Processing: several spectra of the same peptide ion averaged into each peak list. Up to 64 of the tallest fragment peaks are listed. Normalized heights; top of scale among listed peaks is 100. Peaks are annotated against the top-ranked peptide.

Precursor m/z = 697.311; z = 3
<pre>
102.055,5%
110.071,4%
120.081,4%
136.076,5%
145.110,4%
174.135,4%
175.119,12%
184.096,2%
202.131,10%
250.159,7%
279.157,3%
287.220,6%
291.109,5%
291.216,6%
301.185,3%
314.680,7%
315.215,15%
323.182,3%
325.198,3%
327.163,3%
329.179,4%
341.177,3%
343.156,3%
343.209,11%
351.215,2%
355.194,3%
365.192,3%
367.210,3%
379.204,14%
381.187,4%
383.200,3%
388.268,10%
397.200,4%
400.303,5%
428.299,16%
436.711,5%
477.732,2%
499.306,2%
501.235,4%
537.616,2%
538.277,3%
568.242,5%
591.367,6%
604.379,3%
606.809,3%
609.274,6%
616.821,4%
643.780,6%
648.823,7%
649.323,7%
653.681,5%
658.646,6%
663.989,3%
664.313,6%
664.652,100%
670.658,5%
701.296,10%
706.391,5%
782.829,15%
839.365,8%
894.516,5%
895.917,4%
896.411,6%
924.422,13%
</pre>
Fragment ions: y1 +R = 175.119 | y3 +PA = 343.209 | y4 +R = 499.306 | y4++ = 250.159 | y5++ +E = 314.680 | y6++ +E = 379.204 | y7++ +D = 436.711 | y8++ +E = 501.235 | y10++ +SE = 609.274 | b1 +[iTRAQ4plex]-G = 202.131 | b2 +L = 315.215 | b3 +L = 428.299 | b4 +Y = 591.367 | b5 +D = 706.391 | y3-H2O = 325.198 | y11-H3PO4++ = 643.780 | y12-H3PO4++ = 701.296 | y13-H3PO4++ = 782.829 | y14-H3PO4++ = 839.365 | y15-H3PO4++ = 895.917 | a1 = 174.135 | a2 = 287.220 | a3 = 400.303 | precursor-H3PO4+++ = 664.652 | internal ERP-H2O = 365.192 | internal ERP = 383.200 | immonium E = 102.055 | immonium Y = 136.076 | intact tag = 145.110 | y15-H3PO4++ M+1 = 896.411
Call: [iTRAQ4plex]-GLLYDS[Phospho]SEEDEERPAR
Posterior probability: 90%
Also possible: [iTRAQ4plex]-GLLYDSS[Phospho]EEDEERPAR (prob. 10%)
The fragments leave the site open.
PTMs: an iTRAQ 4-plex tag on the N-terminus and phosphorylation on S6; Monoisotopic mass: 2088.9123 Da; Species: Mus musculus

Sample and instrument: The material is from Mus musculus. Fragmentation by HCD.